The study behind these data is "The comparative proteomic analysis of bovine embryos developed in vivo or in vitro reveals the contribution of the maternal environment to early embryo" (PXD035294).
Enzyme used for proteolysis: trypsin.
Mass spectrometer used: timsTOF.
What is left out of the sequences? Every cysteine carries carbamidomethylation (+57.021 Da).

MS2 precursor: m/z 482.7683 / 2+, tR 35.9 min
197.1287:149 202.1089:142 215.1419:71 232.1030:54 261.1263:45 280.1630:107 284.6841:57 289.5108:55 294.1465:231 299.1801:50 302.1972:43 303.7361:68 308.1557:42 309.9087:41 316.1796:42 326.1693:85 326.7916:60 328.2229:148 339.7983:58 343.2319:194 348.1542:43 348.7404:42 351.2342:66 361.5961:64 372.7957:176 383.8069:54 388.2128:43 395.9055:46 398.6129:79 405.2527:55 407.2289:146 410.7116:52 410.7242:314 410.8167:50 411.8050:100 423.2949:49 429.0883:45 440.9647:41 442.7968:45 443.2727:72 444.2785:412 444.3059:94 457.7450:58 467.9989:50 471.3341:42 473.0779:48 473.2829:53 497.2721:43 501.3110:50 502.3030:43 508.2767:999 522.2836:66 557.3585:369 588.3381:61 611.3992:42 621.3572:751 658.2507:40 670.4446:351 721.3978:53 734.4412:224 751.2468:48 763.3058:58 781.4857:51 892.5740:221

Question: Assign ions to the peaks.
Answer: y_2 +M[Oxidation]K at 294.15, y_3 +I at 407.23, y_4 +T at 508.28, y_5 +I at 621.36, y_6 +L at 734.44, y_3-CH4SO at 343.23, y_4-CH4SO at 444.28, y_5-CH4SO at 557.36, y_6-CH4SO at 670.44, b_3-H2O at 326.17, a_3 at 316.18, int. TLI at 328.22

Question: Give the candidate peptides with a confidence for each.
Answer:
#1 ETLITIM[Oxidation]K [0.99]

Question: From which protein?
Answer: Secretogranin-3 (SCG3, A6QLI2), residues 300 to 307.

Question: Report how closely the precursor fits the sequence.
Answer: Error -9.3 ppm vs. calculated m/z 482.7728.

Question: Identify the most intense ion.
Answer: mz=508.2767; ion=y_4; description=the last 4 residues (TIMK), charge 1+